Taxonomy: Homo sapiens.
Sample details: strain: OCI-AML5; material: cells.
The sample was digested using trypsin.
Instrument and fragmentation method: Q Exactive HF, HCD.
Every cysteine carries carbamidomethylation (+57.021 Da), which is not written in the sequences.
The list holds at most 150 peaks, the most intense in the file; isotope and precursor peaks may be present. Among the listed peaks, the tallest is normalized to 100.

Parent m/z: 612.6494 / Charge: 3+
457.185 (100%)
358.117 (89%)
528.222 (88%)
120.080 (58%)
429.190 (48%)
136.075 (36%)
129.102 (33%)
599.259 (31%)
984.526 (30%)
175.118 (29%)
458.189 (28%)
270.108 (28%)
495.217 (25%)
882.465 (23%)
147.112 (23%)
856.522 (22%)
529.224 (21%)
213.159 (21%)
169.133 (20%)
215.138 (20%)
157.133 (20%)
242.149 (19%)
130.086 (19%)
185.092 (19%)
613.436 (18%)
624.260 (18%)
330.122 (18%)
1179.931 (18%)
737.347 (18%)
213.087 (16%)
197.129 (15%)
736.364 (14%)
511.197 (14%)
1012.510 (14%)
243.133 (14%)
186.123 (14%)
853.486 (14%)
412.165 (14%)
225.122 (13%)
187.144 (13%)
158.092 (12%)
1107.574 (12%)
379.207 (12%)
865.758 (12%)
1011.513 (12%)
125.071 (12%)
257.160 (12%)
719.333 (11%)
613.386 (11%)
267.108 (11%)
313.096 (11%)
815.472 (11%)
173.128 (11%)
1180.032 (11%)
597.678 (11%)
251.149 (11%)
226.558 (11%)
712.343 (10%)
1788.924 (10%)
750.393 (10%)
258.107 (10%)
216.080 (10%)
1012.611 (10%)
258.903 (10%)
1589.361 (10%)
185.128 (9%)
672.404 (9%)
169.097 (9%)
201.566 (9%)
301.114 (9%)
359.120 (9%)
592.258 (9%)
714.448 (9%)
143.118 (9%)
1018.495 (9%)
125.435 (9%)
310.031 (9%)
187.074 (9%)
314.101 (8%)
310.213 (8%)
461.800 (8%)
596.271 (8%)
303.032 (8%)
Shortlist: {"[Delta:H(2)C(2)]-CGNVAAILELDEHLQK": 0.90}
PTMs: an acetaldehyde adduct on the N-terminus | Calculated mass: 1834.9247 Da | Backbone bonds with an ion: 8 of 15 | From protein: Serine/threonine-protein phosphatase 4 catalytic subunit (PPP4C, P60510) | Position in protein: 266-281 | Protein's organism: Homo sapiens | Residues the ladder does not order: C1-N3, L10-Q15
Fragment ions: 457.185 = b4; 358.117 = b3; 528.222 = b5; 429.190 = a4; 129.102 = y1-18; 599.259 = b6; 458.189 = b4 13C; 495.217 = internal LDEH; 882.465 = y7; 147.112 = y1; 529.224 = b5 13C; 242.149 = internal VAA; 130.086 = y1-17; 330.122 = a3; 511.197 = b5-17; 1012.510 = y8 13C; 1107.574 = y9-17; 379.207 = internal HLQ; 1011.513 = y8; 257.160 = y2-18; 712.343 = b7; 216.080 = a2; 359.120 = b3 13C